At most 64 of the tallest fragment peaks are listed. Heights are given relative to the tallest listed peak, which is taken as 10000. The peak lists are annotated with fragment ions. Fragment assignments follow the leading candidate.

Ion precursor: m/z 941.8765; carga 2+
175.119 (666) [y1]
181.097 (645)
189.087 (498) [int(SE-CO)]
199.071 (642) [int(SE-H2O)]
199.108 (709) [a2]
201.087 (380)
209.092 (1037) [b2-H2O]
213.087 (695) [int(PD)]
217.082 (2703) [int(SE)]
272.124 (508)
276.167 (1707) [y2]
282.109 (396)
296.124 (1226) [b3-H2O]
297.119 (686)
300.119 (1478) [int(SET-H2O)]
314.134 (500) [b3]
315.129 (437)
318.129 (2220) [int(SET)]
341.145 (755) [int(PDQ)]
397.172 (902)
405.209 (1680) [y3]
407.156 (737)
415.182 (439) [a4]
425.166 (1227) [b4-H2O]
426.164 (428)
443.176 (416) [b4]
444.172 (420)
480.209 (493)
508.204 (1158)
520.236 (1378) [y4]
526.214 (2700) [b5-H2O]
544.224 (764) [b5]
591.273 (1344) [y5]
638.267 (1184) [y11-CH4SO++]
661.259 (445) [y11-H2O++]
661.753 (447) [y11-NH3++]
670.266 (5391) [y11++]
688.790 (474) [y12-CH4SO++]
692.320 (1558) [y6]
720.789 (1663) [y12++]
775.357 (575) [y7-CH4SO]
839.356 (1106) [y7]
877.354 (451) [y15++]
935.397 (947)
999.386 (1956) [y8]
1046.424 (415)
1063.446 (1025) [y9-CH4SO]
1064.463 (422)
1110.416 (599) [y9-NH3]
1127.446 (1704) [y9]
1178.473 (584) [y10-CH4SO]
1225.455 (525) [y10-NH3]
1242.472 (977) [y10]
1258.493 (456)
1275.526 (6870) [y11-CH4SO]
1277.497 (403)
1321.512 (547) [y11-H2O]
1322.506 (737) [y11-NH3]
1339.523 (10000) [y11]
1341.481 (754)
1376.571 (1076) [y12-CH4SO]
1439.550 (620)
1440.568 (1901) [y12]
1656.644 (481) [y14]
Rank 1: EPSETPDQC(cam)M(ox)TADETR (confidence 99%)
Elemental formula: C72H115N21O34S2
Matched intensity: 86%
Cleavages seen: 15 of 15
Organism: Mus musculus
Stretches of unproven order: none

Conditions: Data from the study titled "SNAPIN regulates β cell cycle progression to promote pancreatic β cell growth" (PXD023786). The biological material was derived from Mus musculus. Conditions of this sample: strain: Min6; material: pancreatic beta cell line cells; treatment: anti-Flag pull-down; extract: Flag immunoprecipitation eluate. Proteins were cut into peptides with trypsin. Acquisition: HCD on Orbitrap Fusion Lumos.